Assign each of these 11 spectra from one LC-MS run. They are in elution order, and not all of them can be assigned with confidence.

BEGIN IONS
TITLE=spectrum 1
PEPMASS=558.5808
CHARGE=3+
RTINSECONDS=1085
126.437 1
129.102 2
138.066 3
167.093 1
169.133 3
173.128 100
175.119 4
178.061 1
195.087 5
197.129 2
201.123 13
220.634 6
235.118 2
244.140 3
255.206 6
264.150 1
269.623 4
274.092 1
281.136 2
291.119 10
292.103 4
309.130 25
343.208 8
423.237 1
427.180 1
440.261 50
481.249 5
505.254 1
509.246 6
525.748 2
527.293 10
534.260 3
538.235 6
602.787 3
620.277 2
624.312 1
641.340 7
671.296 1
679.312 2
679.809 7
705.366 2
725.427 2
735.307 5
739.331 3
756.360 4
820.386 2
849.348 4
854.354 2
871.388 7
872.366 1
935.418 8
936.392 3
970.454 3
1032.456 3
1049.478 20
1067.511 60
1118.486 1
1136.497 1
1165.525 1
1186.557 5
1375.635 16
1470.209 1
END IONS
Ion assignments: 167.093 internal GH-CO, 169.133 internal PV-CO, 173.128 a2, 175.119 y1, 195.087 internal GH, 197.129 internal PV, 201.123 b2, 220.634 y4-H3PO4^2, 235.118 internal HP, 244.140 y2-H3PO4, 264.150 y5-H3PO4^2, 269.623 y4^2, 309.130 internal NGH, 343.208 y3-H3PO4, 427.180 internal PVDD, 440.261 y4-H3PO4, 481.249 a5, 509.246 b5, 527.293 y5-H3PO4, 534.260 y10-H3PO4^2, 538.235 y4, 602.787 y11-H3PO4^2, 641.340 y6-H3PO4, 705.366 b7, 756.360 y7-H3PO4, 820.386 b8, 854.354 y7, 871.388 y8-H3PO4, 935.418 b9, 970.454 y9-H3PO4, 1032.456 b10-NH3, 1049.478 b10, 1067.511 y10-H3PO4, 1118.486 b11-H2O, 1136.497 b11, 1375.635 y13-H3PO4
Candidates: {"SINGHPVDDNSPVS(ph)R": 0.98}

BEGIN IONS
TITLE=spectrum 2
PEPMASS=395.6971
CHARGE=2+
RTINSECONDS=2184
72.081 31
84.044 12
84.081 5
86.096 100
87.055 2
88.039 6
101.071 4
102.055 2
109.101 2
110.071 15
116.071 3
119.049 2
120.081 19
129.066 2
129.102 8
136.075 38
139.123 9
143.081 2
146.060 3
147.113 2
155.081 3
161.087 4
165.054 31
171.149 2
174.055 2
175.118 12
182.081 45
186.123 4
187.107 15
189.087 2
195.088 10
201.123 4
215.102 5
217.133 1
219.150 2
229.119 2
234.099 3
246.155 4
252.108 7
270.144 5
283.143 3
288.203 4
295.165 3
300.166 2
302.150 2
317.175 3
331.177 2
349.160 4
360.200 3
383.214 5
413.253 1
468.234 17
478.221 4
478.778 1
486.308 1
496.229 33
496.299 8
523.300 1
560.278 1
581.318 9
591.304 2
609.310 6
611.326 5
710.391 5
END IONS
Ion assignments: 86.096 imm. L/I, 110.071 imm. H, 120.081 imm. F, 136.075 imm. Y, 155.081 internal GP, 182.081 y1, 195.088 b2, 234.099 b3-H2O, 252.108 b3, 295.165 y2, 302.150 internal GPF, 349.160 b4, 468.234 a5, 478.221 b5-H2O, 496.229 b5, 581.318 a6, 591.304 b6-H2O, 609.310 b6
Candidates: {"HGGPFLY": 0.95}

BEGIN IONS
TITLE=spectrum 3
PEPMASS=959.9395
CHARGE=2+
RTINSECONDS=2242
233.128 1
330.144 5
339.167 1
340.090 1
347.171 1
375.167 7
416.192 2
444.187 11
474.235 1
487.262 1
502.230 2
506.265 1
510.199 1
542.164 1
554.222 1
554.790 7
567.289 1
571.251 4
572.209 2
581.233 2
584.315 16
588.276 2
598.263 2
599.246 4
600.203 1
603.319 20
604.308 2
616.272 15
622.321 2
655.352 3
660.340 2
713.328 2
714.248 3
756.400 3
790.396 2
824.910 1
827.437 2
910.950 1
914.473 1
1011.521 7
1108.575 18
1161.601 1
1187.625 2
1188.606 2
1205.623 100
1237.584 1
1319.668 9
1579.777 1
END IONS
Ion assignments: 339.167 b4-H3PO4, 340.090 b3, 375.167 internal PYN, 487.262 y4, 502.230 b5-H3PO4, 506.265 y10^2, 542.164 internal S(ph)PYN, 554.790 y11^2, 567.289 y5-NH3, 572.209 a5, 584.315 y5, 600.203 b5, 603.319 y12^2, 616.272 b6-H3PO4, 655.352 y6, 660.340 y13^2, 713.328 b7-H3PO4, 714.248 b6, 756.400 y7, 790.396 y15^2, 824.910 y16-H3PO4^2, 827.437 y8, 910.950 parent-H3PO4^2, 914.473 y9, 1011.521 y10, 1108.575 y11, 1187.625 y12-H2O, 1188.606 y12-NH3, 1205.623 y12, 1237.584 b13-H3PO4, 1319.668 y13, 1579.777 y15
Candidates: {"TAS(ph)PYNPPPSATAPPTNR": 0.95}

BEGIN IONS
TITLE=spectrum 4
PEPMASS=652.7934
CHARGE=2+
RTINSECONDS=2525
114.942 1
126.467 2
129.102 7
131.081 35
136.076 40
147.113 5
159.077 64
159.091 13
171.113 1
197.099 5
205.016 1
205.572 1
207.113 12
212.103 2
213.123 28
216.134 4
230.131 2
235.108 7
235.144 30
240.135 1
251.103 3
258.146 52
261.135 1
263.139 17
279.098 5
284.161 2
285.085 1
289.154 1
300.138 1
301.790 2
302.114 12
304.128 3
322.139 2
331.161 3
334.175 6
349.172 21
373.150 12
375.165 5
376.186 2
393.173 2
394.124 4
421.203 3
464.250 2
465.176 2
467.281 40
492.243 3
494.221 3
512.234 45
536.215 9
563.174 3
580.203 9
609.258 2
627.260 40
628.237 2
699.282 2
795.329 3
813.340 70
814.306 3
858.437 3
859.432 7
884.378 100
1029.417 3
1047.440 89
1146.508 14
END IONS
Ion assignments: 129.102 y1-H2O, 131.081 a2, 136.076 imm. Y, 147.113 y1, 159.077 b2, 159.091 imm. W, 171.113 internal AV, 207.113 internal YA-CO, 216.134 y2-H2O, 235.108 internal YA, 235.144 internal VY-CO, 240.135 b3-H2O, 251.103 internal DY-CO, 258.146 b3, 263.139 internal VY, 279.098 internal DY, 302.114 internal WD, 331.161 y3-H2O, 334.175 internal AVY, 349.172 y3, 373.150 internal AWD, 394.124 internal DYD, 421.203 b4, 464.250 a5, 465.176 internal WDY, 492.243 b5, 494.221 y4-H2O, 512.234 y4, 536.215 internal YAWD, 580.203 internal WDYD, 627.260 y5, 795.329 y6-H2O, 813.340 y6, 884.378 y7, 1047.440 y8, 1146.508 y9
Candidates: {"SAVYAWDYDSK": 0.99}

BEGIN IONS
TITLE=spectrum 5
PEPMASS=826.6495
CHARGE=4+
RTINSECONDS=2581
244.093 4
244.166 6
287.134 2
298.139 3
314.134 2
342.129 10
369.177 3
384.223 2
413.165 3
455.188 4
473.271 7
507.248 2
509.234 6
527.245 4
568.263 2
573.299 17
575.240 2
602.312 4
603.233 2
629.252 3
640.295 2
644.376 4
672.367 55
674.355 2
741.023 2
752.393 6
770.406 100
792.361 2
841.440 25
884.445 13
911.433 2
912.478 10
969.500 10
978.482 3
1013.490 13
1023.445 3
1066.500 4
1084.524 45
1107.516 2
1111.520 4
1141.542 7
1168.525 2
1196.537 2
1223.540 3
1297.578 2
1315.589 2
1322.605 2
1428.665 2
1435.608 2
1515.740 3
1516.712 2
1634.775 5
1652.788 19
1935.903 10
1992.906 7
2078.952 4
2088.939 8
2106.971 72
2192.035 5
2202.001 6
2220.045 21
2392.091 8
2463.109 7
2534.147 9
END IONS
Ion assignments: 244.093 internal ADG, 244.166 y2, 298.139 internal PAE, 342.129 internal PDE, 369.177 internal APAE, 384.223 y4-H2O, 413.165 internal PDEA, 455.188 internal PADGN, 473.271 y5, 507.248 b9^2, 527.245 internal PAEAGT, 573.299 b5, 602.312 y6, 644.376 a6, 672.367 b6, 752.393 b7-NH3, 770.406 y8, 841.440 y9, 884.445 b8, 912.478 y10, 969.500 y11, 1013.490 b9, 1084.524 b10, 1141.542 b11, 1515.740 b15, 1634.775 b16-H2O, 1652.788 b16, 1935.903 b19, 1992.906 b20, 2088.939 b21-H2O, 2106.971 b21, 2220.045 b22, 2392.091 b24, 2463.109 b25, 2534.147 b26
Candidates: {"RSSLEVPDEAGSSLSHPADGNLN(deam)GAAPAEAGTPK": 0.95}

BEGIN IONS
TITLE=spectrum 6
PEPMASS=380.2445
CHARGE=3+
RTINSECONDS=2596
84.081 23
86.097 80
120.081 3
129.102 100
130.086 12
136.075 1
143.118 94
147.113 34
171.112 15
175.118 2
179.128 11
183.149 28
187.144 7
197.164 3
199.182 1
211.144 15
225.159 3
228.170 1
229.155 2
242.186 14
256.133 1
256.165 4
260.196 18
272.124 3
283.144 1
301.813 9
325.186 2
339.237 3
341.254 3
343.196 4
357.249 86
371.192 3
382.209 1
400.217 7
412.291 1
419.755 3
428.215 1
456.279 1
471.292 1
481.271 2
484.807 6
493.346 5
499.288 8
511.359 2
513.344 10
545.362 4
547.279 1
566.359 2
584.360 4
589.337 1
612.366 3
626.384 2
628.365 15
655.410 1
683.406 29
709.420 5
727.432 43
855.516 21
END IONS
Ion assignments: 84.081 imm. K-NH3, 86.097 imm. L/I, 129.102 y1-H2O, 130.086 y1-NH3, 143.118 a2, 147.113 y1, 171.112 b2, 179.128 y3^2, 183.149 internal PL-CO, 211.144 internal PL, 228.170 internal KV, 242.186 y2-H2O, 260.196 y2, 272.124 internal VN(deam)G, 339.237 y3-H2O, 341.254 internal IKV, 343.196 internal KVN(deam), 357.249 y3, 371.192 internal VN(deam)GV, 400.217 internal KVN(deam)G, 412.291 b4, 419.755 y8-NH3^2, 456.279 internal IKVN(deam), 484.807 y9^2, 493.346 b5-H2O, 511.359 b5, 513.344 y5, 626.384 b6, 628.365 y6, 655.410 a7, 683.406 b7, 727.432 y7
Candidates: {"GLIKVN(deam)GVPLK": 0.99}

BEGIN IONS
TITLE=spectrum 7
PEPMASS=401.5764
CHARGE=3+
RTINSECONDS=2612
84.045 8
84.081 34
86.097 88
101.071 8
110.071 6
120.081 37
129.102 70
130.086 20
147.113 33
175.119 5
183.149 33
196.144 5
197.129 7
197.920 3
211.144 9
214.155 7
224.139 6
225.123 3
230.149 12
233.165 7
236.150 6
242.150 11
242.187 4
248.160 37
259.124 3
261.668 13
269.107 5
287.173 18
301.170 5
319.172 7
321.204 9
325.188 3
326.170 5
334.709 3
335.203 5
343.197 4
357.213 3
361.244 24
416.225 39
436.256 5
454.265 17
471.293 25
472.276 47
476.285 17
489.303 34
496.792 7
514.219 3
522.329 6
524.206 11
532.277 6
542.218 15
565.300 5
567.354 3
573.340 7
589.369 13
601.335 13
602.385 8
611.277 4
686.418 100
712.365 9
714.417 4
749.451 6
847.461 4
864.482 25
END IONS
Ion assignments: 84.045 imm. Q-NH3, 84.081 imm. K-NH3, 86.097 imm. L/I, 101.071 imm. Q, 120.081 imm. F, 129.102 y1-H2O, 130.086 y1-NH3, 147.113 y1, 183.149 a2, 211.144 b2, 214.155 internal IQ-CO, 230.149 y2-H2O, 236.150 y4-H2O^2, 242.150 internal IQ, 242.187 internal IK, 248.160 y2, 301.170 b5^2, 325.188 internal QLT-H2O, 343.197 internal QLT, 357.213 internal IKD, 361.244 y3, 436.256 b4-H2O, 454.265 b4, 471.293 y4-H2O, 472.276 y4-NH3, 489.303 y4, 496.792 y8^2, 573.340 a5, 601.335 b5, 602.385 y5, 714.417 b6, 749.451 y6, 847.461 y7-NH3, 864.482 y7
Candidates: {"PIKDFIQLTK": 0.99}

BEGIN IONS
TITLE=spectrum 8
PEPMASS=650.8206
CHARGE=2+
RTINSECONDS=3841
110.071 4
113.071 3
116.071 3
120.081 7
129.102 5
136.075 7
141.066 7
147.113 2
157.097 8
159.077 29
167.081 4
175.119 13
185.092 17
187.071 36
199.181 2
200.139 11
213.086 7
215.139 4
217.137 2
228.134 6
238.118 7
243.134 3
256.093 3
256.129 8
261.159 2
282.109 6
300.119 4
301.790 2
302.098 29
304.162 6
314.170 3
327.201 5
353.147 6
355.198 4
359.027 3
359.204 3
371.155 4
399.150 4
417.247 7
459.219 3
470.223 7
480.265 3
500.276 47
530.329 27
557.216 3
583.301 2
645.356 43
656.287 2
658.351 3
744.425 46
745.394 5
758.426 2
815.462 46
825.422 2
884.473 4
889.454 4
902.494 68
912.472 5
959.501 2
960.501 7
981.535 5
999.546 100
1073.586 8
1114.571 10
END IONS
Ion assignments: 157.097 internal PS-CO, 159.077 a2, 167.081 internal PS-H2O, 175.119 y1, 185.092 internal PS, 187.071 b2, 213.086 internal DP, 215.139 internal LE-CO, 238.118 internal PSA-H2O, 243.134 internal LE, 256.129 internal PSA, 282.109 internal DPS-H2O, 300.119 internal DPS, 302.098 b3, 304.162 y2, 355.198 internal PSAV, 371.155 a4, 399.150 b4, 417.247 y3, 470.223 internal PSAVD, 500.276 y9^2, 530.329 y4, 557.216 b6, 645.356 y5, 656.287 b7, 744.425 y6, 815.462 y7, 902.494 y8, 981.535 y9-H2O, 999.546 y9, 1114.571 y10
Candidates: {"N(deam)ADPSAVDLLER": 0.98}

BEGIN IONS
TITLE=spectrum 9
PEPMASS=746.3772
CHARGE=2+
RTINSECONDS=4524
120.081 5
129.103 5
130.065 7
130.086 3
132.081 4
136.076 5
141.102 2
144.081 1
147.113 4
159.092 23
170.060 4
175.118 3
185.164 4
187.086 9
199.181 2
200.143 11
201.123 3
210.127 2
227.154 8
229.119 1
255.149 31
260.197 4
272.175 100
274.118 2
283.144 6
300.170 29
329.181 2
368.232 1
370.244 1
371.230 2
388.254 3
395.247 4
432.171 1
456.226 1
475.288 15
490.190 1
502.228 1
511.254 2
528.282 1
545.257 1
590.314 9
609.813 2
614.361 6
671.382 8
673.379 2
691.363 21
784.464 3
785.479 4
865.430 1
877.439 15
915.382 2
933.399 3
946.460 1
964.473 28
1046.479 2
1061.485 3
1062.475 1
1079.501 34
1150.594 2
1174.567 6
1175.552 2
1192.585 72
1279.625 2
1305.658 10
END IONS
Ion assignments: 129.103 y1-H2O, 130.086 y1-NH3, 147.113 y1, 159.092 imm. W, 201.123 internal LD-CO, 229.119 internal LD, 260.197 y2, 272.175 a2, 274.118 internal SW, 300.170 b2, 329.181 internal SQL, 370.244 y3-H2O, 371.230 y3-NH3, 388.254 y3, 395.247 b3-H2O, 432.171 internal TDSQ, 475.288 y4, 490.190 internal DSWT, 502.228 internal LDSW, 528.282 b4, 590.314 y5, 691.363 y6, 877.439 y7, 946.460 y8-H2O, 964.473 y8, 1061.485 y9-H2O, 1062.475 y9-NH3, 1079.501 y9, 1174.567 y10-H2O, 1175.552 y10-NH3, 1192.585 y10, 1305.658 y11
Candidates: {"WILDSWTDSQLK": 0.99}

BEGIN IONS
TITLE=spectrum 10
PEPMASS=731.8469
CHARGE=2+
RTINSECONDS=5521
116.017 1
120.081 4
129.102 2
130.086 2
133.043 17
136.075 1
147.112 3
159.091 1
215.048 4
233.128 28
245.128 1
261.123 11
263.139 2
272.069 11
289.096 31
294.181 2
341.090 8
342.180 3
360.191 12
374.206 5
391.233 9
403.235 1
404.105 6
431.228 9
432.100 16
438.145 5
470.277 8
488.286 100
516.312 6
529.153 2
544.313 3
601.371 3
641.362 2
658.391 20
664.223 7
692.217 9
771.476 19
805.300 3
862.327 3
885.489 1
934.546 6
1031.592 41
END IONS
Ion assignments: 116.017 a1, 120.081 imm. F, 129.102 y1-H2O, 130.086 y1-NH3, 133.043 imm. C(cam), 136.075 imm. Y, 147.112 y1, 215.048 b2, 233.128 internal PY-CO, 245.128 internal PF, 261.123 internal PY, 272.069 b3, 289.096 internal AGC(cam), 294.181 y2, 342.180 internal PPF, 374.206 y3-NH3, 391.233 y3, 404.105 a4, 431.228 internal PYLG, 432.100 b4, 470.277 y4-H2O, 488.286 y4, 529.153 b5, 544.313 internal PYLGL, 601.371 y5, 641.362 y6-NH3, 658.391 y6, 664.223 a6, 692.217 b6, 771.476 y7, 805.300 b7, 862.327 b8, 934.546 y8, 1031.592 y9
Candidates: {"C(pyrocam)AGC(cam)PYLGLPPFK": 0.75, "anything else": 0.25}

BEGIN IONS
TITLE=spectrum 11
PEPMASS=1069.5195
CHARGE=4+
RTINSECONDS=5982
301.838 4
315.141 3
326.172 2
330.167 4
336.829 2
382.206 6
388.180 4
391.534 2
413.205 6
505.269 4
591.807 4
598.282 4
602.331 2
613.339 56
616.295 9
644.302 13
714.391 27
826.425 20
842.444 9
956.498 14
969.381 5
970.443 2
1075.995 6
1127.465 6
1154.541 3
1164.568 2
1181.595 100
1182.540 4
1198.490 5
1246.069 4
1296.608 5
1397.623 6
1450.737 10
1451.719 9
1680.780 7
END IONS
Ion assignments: 315.141 internal WQ, 330.167 b3, 382.206 internal PNAV, 388.180 internal TTGQ, 413.205 b4-H2O, 598.282 b6-H2O, 613.339 y5, 616.295 b6, 644.302 internal PNAVFD, 714.391 y6, 826.425 b8, 842.444 y7, 956.498 y8, 1164.568 y10-NH3, 1181.595 y10, 1296.608 y11, 1451.719 b14-H2O
Candidates: {"DITTGQPIPNAVFDIWQASANGKYDFQDPQNQTPNNLR picked at isotope +1": 0.40, "DITTGQPIPNAVFDIWQASAN(deam)GKYDFQDPQNQTPNNLR": 0.20, "anything else": 0.40}

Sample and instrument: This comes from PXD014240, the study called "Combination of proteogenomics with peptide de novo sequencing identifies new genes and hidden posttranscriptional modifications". Sample: Sordaria macrospora. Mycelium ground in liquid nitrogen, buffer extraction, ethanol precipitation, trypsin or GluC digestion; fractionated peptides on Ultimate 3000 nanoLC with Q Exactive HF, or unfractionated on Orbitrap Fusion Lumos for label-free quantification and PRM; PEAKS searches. Recorded for this sample: strain: R19027 (wild type); genotype: wild type; genome: PRJNA391581; material: mycelium; time: 7 days; medium: BMM liquid medium; method: trypsin digestion, pH 8. Proteolytic enzyme: trypsin.